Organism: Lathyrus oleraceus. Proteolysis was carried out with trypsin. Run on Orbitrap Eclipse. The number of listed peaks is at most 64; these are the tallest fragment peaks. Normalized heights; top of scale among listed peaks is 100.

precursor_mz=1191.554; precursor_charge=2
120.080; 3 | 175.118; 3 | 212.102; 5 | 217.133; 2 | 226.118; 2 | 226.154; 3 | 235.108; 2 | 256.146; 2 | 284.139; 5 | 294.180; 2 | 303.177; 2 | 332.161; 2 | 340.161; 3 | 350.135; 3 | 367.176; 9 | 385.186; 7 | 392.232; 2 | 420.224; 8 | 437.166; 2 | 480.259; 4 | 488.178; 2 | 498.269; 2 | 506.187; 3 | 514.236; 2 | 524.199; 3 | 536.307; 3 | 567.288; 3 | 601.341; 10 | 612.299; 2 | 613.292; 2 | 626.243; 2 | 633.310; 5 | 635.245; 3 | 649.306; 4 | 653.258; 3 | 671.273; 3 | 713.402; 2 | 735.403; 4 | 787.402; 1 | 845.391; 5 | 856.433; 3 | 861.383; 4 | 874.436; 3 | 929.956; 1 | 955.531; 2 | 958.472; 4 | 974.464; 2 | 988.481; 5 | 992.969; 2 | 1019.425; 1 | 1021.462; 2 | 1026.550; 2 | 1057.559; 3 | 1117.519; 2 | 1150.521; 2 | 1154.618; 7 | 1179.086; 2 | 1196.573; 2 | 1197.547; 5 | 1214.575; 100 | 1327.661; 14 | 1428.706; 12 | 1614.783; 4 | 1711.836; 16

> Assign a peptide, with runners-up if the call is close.
SSSFDFPWTIPENSADNAIQR
Certainty: 99%
Close rivals: none close

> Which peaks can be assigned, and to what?
1214.575 y11, 1711.836 y15, 1327.661 y12, 1428.706 y13, 601.341 y5, 367.176 internal PWT-H2O, 385.186 internal PWT, 1197.547 y11-NH3, 988.481 y9, 284.139 internal PW, 1614.783 y14, 506.187 b5-H2O, 120.080 immonium F, 524.199 b5, 671.273 b6, 175.118 y1, 350.135 internal SFD, 653.258 b6-H2O, 874.436 y8, 1196.573 y11-H2O, 1117.519 y10, 303.177 y2, 498.269 internal PWTI, 437.166 internal SSFD, 256.146 internal PW-CO, 235.108 internal SF, 1150.521 b10-H2O, 787.402 y7, 929.956 y16++

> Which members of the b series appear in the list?
b5 and b6.